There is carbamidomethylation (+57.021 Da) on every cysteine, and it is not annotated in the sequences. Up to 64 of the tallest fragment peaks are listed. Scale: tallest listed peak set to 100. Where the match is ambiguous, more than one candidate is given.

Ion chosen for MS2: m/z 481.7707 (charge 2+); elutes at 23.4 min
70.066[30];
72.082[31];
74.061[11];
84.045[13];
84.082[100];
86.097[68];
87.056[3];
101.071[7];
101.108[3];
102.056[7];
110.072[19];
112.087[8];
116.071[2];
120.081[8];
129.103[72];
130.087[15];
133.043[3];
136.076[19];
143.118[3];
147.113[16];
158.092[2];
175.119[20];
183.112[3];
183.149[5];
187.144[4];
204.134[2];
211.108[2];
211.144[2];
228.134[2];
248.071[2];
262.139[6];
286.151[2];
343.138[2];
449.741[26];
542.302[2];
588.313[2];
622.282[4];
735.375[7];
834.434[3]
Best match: KVLSCIDK
Conf.: 0.99
Other contenders: none found
Calculated mass: 961.5267 Da
Share of listed intensity explained: 63%
Bonds covered: 6 of 7
Precursor neutral mass: 961.527 Da
Assigned peaks:
  84.08 imm K-NH3
  129.10 y1-H2O
  86.10 imm L/I
  72.08 imm V
  147.11 y1
  130.09 y1-NH3
  735.38 y6
  262.14 y2
  622.28 y5
  834.43 y7
  133.04 imm C(cam)
  101.11 a1
  286.15 b5-NH3²⁺
  211.14 b2-NH3
  588.31 b5

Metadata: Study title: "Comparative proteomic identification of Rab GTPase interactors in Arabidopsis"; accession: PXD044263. Organism of origin: Arabidopsis thaliana. Sample details: strain: Col-0; material: roots; treatment: naphthyl acetic acid; dose: 5 µM; time: 3 days after treatment (17 days growth); medium: 0.3x Murashige and Skoog, 1% sucrose, liquid; extract: anti-GFP co-immunoprecipitation of crosslinked microsomes. The protease here was trypsin. Instrument: Q Exactive.